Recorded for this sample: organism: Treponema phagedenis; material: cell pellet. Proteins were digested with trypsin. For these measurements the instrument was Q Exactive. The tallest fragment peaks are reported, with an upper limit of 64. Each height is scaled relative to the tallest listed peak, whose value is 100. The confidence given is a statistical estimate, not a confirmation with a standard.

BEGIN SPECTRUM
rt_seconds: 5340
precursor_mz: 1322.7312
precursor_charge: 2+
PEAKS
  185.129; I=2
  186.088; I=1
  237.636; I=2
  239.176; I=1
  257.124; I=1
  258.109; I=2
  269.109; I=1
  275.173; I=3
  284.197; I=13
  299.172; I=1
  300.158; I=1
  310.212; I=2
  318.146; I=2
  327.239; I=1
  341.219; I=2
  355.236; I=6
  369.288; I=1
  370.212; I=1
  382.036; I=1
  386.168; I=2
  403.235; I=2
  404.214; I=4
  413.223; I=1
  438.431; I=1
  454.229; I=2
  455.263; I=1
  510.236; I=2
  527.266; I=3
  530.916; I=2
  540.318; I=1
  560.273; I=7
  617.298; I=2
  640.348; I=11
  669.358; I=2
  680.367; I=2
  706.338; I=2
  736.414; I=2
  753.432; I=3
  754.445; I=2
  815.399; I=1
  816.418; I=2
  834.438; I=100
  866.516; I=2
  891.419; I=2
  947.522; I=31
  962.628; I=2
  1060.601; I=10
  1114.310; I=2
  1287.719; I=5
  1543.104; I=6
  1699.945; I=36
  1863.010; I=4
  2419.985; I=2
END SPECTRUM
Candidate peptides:
1. IGLIAGQEYPAMLNIILPGYLEGAK (90%)
Molecular formula: C123H198N28O34S
Precursor error: +5.0 ppm
Matched intensity: 82%
Protein match: BMP family ABC transporter substrate-binding protein (tpn, A0A0B7GZX0)
Location: 166-190
Measured neutral mass: 2643.448 Da
Residues whose order the peaks leave open: I1-L3, I4-E8, P10-I15, P18-G19, Y20-L21, G23-K25
Fragment annotation:
185.129  IA internal
186.088  GQ internal
257.124  AGQ internal
258.109  QE internal
275.173  y3
284.197  b3
300.158  LEG internal
318.146  PGY internal
341.219  LNI internal
355.236  GLIA internal
370.212  IAGQ internal
386.168  AGQE internal
404.214  y4
413.223  PAML internal
527.266  PAMLN internal
560.273  PGYLE internal
617.298  PGYLEG internal
640.348  PAMLNI internal
680.367  y6
816.418  y8-H2O
834.438  y8
947.522  y9
1060.601  y10
1699.945  y16
1863.010  y17